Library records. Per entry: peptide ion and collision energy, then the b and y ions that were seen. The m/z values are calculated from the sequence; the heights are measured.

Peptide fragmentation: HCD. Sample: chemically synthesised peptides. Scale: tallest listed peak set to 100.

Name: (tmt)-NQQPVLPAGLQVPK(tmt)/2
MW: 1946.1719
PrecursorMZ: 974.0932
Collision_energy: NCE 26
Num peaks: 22
344.2131 5 b1
376.2757 6 y1
472.2717 10 b2
473.3285 100 y2
600.3303 51 b3
674.4317 1 y11^2
697.3831 2 b4
700.4555 6 y4
796.4515 20 b5
813.5396 2 y5
870.5610 6 y6
909.5355 67 b6
1038.6509 50 y8
1077.6254 5 b8
1134.6469 3 b9
1151.7350 11 y9
1247.7310 6 b10
1250.8033 1 y10
1347.8561 30 y11
1375.7896 12 b11
1474.8579 35 b12
1603.9733 1 y13

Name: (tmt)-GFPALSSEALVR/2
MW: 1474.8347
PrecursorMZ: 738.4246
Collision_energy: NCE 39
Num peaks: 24
175.1190 79 y1
274.1874 8 y2
287.1917 91 b1
387.2714 5 y3
434.2601 100 b2
458.3085 51 y4
521.7982 1 y10^2
531.3129 6 b3
587.3511 4 y5
595.3324 1 y11^2
602.3500 41 b4
674.3832 8 y6
715.4340 30 b5
761.4152 20 y7
802.4661 17 b6
874.4993 13 y8
889.4981 9 b7
945.5364 15 y9
1018.5406 23 b8
1042.5891 95 y10
1089.5778 30 b9
1189.6576 12 y11
1202.6619 13 b10
1301.7302 11 b11

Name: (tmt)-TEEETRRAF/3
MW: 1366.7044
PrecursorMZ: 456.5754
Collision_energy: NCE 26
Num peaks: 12
166.0863 6 y1
237.1234 1 y2
325.6903 100 y5^2
331.2179 3 b1
390.2116 23 y6^2
393.2245 3 y3
454.7329 31 y7^2
460.2605 31 b2
488.2509 2 b6^2
566.3014 1 b7^2
589.3031 32 b3
718.3456 56 b4

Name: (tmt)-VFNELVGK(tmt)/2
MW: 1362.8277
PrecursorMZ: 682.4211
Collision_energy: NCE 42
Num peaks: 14
329.2386 96 b1
376.2757 100 y1
433.2972 93 y2
476.3070 27 b2
532.3656 49 y3
590.3500 40 b3
645.4497 17 y4
719.3926 77 b4
774.4922 8 y5
832.4766 37 b5
888.5352 16 y6
931.5450 20 b6
988.5665 7 b7
1035.6036 20 y7

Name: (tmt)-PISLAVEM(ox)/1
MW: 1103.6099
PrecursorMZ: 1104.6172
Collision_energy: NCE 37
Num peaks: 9
166.0532 3 y1
295.0958 1 y2
327.2230 6 b1
440.3070 58 b2
527.3391 100 b3
640.4232 64 b4
711.4603 77 b5
810.5287 20 b6
939.5712 3 b7

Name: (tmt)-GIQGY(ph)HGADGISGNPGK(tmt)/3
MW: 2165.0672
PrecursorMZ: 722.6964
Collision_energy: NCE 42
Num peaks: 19
265.6786 10 y3^2
287.1917 9 b1
376.2757 33 y1
400.2757 15 b2
433.2972 19 y2
483.2258 42 b6^2
511.7365 53 b7^2
528.3343 20 b3
530.3500 100 y3
547.2551 19 b8^2
585.3558 33 b4
604.7686 54 b9^2
633.2793 37 b10^2
644.3929 9 y4
701.4144 19 y5
788.4464 28 y6
828.3854 38 b5
958.5519 4 y8
965.4443 6 b6

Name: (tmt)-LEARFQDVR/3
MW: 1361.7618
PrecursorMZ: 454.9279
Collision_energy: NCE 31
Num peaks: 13
175.1190 12 y1
274.1874 100 y2
343.2543 4 b1
350.2212 5 b4^2
389.2143 2 y3
446.2434 12 y7^2
472.2969 12 b2
487.7847 3 b6^2
517.2729 2 y4
543.3340 2 b3
545.2982 87 b7^2
594.8323 2 b8^2
664.3413 2 y5

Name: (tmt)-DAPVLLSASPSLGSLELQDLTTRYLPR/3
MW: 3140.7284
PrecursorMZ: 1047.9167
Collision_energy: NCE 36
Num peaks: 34
175.1190 18 y1
272.1717 24 y2
345.1971 82 b1
385.2558 6 y3
416.2343 82 b2
510.3035 88 y8^2
513.2870 18 b3
548.3191 18 y4
567.8170 6 y9^2
612.3555 76 b4
688.3882 24 y11^2
725.4395 100 b5
838.5236 53 b6
881.4783 6 y15^2
906.5156 6 y7
925.5556 29 b7
981.5364 6 y17^2
996.5927 24 b8
1019.5997 35 y8
1030.0627 29 y18^2
1073.5787 18 y19^2
1083.6248 47 b9
1109.0973 12 y20^2
1134.6266 6 y9
1152.6133 35 y21^2
1209.1554 24 y22^2
1262.6852 6 y10
1265.6974 24 y23^2
1267.7096 6 b11
1363.7579 41 y25^2
1375.7692 6 y11
1380.7936 6 b12
1399.2765 29 y26^2
1484.3157 6 b26^2